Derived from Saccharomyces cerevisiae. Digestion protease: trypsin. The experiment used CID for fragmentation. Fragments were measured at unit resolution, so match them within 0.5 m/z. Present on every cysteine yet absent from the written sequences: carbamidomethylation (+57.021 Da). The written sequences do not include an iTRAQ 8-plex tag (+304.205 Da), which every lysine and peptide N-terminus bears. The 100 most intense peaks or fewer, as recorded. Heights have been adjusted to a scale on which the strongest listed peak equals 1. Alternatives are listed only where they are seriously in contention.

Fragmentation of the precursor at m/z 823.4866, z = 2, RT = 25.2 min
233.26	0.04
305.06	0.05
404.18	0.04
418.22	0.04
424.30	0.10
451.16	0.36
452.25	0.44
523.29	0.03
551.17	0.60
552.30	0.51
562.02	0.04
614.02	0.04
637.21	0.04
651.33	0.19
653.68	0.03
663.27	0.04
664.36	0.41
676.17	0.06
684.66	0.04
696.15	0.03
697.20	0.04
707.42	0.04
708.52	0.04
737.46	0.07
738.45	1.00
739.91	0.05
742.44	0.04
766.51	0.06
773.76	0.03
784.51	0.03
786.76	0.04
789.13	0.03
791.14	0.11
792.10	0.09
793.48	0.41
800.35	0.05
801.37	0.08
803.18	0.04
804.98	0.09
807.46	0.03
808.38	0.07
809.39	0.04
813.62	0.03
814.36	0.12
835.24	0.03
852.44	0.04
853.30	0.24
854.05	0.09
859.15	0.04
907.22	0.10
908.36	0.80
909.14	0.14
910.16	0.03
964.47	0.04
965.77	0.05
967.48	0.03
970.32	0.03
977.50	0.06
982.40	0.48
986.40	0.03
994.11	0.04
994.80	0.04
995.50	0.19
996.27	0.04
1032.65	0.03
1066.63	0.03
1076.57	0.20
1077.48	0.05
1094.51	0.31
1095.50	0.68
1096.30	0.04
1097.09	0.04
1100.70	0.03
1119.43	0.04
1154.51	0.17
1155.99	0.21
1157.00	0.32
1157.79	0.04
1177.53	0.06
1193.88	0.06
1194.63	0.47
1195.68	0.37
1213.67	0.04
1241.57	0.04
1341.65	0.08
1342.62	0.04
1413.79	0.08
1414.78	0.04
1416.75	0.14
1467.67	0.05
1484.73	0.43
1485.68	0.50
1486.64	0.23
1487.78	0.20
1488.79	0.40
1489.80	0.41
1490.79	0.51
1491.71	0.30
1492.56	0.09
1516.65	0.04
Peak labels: y1 +K = 451.16, y3 +VT = 651.33, y4 +S = 738.45, y5 +D = 853.30, y6 +E = 982.40, y7 +L = 1095.50, y8 +V = 1194.63, b1 +F = 452.25, b2 +V = 551.17, b3 +L = 664.36, b4 +E = 793.48, b5 +D = 908.36, b6 +S = 995.50, b7 +V = 1094.51, y6-H2O = 964.47, b6-H2O = 977.50, b7-H2O = 1076.57, a1 = 424.30, a2 = 523.29, a6 = 967.48, parent-H2O 2+ = 814.36, y8 M+1 = 1195.68
Suggested sequence: FVLEDSVTK (prob. 99%)
PTMs: only the fixed ones; Formula: C61[13C]14H124N16[15N]2O22; Precursor error: +2.3 ppm; Bonds covered: 8 of 8; Species: Saccharomyces cerevisiae; Order taken from the database: none